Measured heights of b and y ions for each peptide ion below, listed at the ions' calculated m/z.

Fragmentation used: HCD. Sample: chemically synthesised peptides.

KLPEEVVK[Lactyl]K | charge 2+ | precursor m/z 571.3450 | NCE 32
```text
147.1128|0.481 <y_1+>;
242.1863|0.249 <b_2+>;
299.1658|0.007 <b_5++>;
347.2289|0.355 <y_2+>;
348.7000|0.029 <b_6++>;
446.2973|0.075 <y_3+>;
450.7555|0.600 <y_7++>;
468.2816|0.002 <b_4+>;
498.2922|0.013 <b_8++>;
507.2975|0.100 <y_8++>;
545.3657|0.044 <y_4+>;
674.4083|0.128 <y_5+>;
696.3926|0.029 <b_6+>;
795.4611|0.108 <b_7+>;
803.4509|0.079 <y_6+>;
900.5037|1.000 <y_7+>;
995.5771|0.010 <b_8+>;
1013.5877|0.100 <y_8+>
```

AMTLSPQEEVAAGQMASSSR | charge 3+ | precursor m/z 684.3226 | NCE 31
```text
175.1190|0.744 <y_1+>;
203.0849|0.536 <b_2+>;
262.1510|0.160 <y_2+>;
304.1326|0.391 <b_3+>;
349.1830|0.101 <y_3+>;
417.2166|0.105 <b_4+>;
436.2150|0.572 <y_4+>;
504.2487|0.200 <b_5+>;
507.2521|0.966 <y_5+>;
532.7613|0.062 <y_11++>;
601.3014|0.118 <b_6+>;
638.2927|0.767 <y_6+>;
729.3600|0.068 <b_7+>;
766.3512|0.497 <y_7+>;
774.3596|0.294 <y_15++>;
817.8755|0.033 <y_16++>;
823.3727|1.000 <y_8+>;
858.4026|0.054 <b_8+>;
894.4098|0.559 <y_9+>;
965.4469|0.633 <y_10+>;
987.4452|0.261 <b_9+>;
990.4617|0.070 <y_19++>;
1064.5153|0.193 <y_11+>;
1086.5135|0.171 <b_10+>;
1157.5507|0.097 <b_11+>;
1193.5579|0.084 <y_12+>;
1322.6005|0.073 <y_13+>;
1413.6678|0.054 <b_14+>;
1547.7118|0.029 <y_15+>
```

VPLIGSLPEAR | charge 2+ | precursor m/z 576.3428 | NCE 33
```text
175.1190|0.059 <y_1+>;
197.1284|0.274 <b_2+>;
246.1561|0.136 <y_2+>;
310.2125|0.222 <b_3+>;
375.1987|0.005 <y_3+>;
421.7402|0.010 <y_8++>;
423.2966|0.047 <b_4+>;
472.2514|0.163 <y_4+>;
478.2822|0.006 <y_9++>;
480.3181|0.008 <b_5+>;
526.8086|0.212 <y_10++>;
567.3501|0.013 <b_6+>;
585.3355|0.054 <y_5+>;
672.3675|0.133 <y_6+>;
729.3890|1.000 <y_7+>;
842.4730|0.774 <y_8+>;
906.5295|0.004 <b_9+>;
955.5571|0.402 <y_9+>;
1052.6099|0.084 <y_10+>
```

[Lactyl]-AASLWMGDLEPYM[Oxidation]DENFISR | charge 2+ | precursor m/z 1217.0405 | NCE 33
```text
175.1190|0.400 <y_1+>;
262.1510|0.254 <y_2+>;
375.2350|0.125 <y_3+>;
765.3890|0.174 <y_6+>;
880.4159|0.221 <y_7+>;
1287.5674|1.000 <y_10+>;
1416.6100|0.245 <y_11+>;
1701.7424|0.204 <y_14+>
```

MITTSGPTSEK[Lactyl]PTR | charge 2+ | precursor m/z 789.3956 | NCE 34
```text
175.1190|0.173 <y_1+>;
245.1318|0.452 <b_2+>;
346.1795|0.183 <b_3+>;
373.2194|0.444 <y_3+>;
494.2589|0.173 <y_8++>;
573.3355|0.234 <y_4+>;
702.3781|0.150 <y_5+>;
890.4578|0.141 <y_7+>;
987.5106|0.746 <y_8+>;
1044.5320|1.000 <y_9+>;
1131.5641|0.856 <y_10+>;
1232.6117|0.487 <y_11+>;
1333.6594|0.621 <y_12+>
```

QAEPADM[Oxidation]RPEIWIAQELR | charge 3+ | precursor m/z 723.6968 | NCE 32
```text
175.1190|0.508 <y_1+>;
200.1030|0.586 <b_2+>;
209.1264|0.007 <y_3++>;
288.2030|0.419 <y_2+>;
329.1456|0.514 <b_3+>;
365.2163|0.038 <y_6++>;
417.2456|0.120 <y_3+>;
426.1983|0.021 <b_4+>;
458.2560|0.104 <y_7++>;
545.3042|0.268 <y_4+>;
579.3193|0.081 <y_9++>;
612.2624|0.047 <b_6+>;
616.3413|0.543 <y_5+>;
627.8457|0.017 <y_10++>;
705.8962|0.069 <y_11++>;
729.4254|0.297 <y_6+>;
779.4139|0.555 <y_12++>;
836.9274|0.250 <y_13++>;
872.4460|0.163 <y_14++>;
876.9223|0.024 <b_15++>;
920.9724|1.000 <y_15++>;
985.4937|0.395 <y_16++>;
1021.0122|0.033 <y_17++>;
1028.5887|0.032 <y_8+>;
1157.6313|0.016 <y_9+>;
1254.6841|0.016 <y_10+>
```

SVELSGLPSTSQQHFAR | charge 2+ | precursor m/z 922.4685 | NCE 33
```text
175.1190|0.042 <y_1+>;
187.1077|0.132 <b_2+>;
246.1561|0.025 <y_2+>;
316.1503|0.151 <b_3+>;
393.2245|0.030 <y_3+>;
429.2344|0.022 <b_4+>;
487.7438|0.008 <y_8++>;
530.2834|0.034 <y_4+>;
573.2878|0.032 <b_6+>;
579.7861|0.108 <y_10++>;
658.3420|0.021 <y_5+>;
686.3719|0.012 <b_7+>;
764.8970|0.010 <y_14++>;
786.4006|0.022 <y_6+>;
873.4326|0.042 <y_7+>;
974.4802|0.027 <y_8+>;
1061.5123|0.050 <y_9+>;
1158.5651|1.000 <y_10+>;
1271.6492|0.042 <y_11+>;
1328.6705|0.125 <y_12+>;
1415.7026|0.151 <y_13+>;
1528.7866|0.031 <y_14+>;
1657.8292|0.010 <y_15+>
```

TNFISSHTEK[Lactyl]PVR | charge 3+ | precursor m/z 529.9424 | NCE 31
```text
175.1190|1.000 <y_1+>;
186.1237|0.007 <y_3++>;
216.0979|0.888 <b_2+>;
274.1874|0.059 <y_2+>;
286.1818|0.132 <y_4++>;
363.1663|0.167 <b_3+>;
371.2401|0.301 <y_3+>;
469.7563|0.217 <y_7++>;
476.2504|0.053 <b_4+>;
513.2723|0.307 <y_8++>;
556.7884|0.637 <y_9++>;
563.2824|0.018 <b_5+>;
571.3562|0.150 <y_4+>;
613.3304|0.567 <y_10++>;
686.8646|0.536 <y_11++>;
700.3988|0.224 <y_5+>;
743.8860|0.087 <y_12++>;
801.4465|0.445 <y_6+>;
938.5054|0.102 <y_7+>;
1017.4636|0.018 <b_9+>;
1025.5375|0.099 <y_8+>;
1112.5695|0.113 <y_9+>;
1225.6536|0.026 <y_10+>
```

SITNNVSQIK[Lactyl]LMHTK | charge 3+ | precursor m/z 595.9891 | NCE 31
```text
147.1128|1.000 <y_1+>;
193.1133|0.015 <y_3++>;
201.1234|0.937 <b_2+>;
248.1605|0.312 <y_2+>;
302.1711|0.247 <b_3+>;
415.2336|0.146 <y_6++>;
471.7757|0.138 <y_7++>;
516.2599|0.446 <y_4+>;
579.3117|0.769 <b_10++>;
579.3210|0.769 <y_9++>;
628.8552|0.026 <y_10++>;
629.3439|0.553 <y_5+>;
635.8537|0.026 <b_11++>;
685.8766|0.139 <y_11++>;
701.3740|0.007 <b_12++>;
716.3574|0.098 <b_7+>;
742.8981|0.071 <y_12++>;
793.4219|0.219 <y_13++>;
829.4600|0.593 <y_6+>;
844.4159|0.043 <b_8+>;
942.5441|0.307 <y_7+>;
957.5000|0.176 <b_9+>;
1070.6027|0.158 <y_8+>;
1157.6348|0.826 <y_9+>;
1256.7031|0.091 <y_10+>;
1370.7461|0.013 <y_11+>
```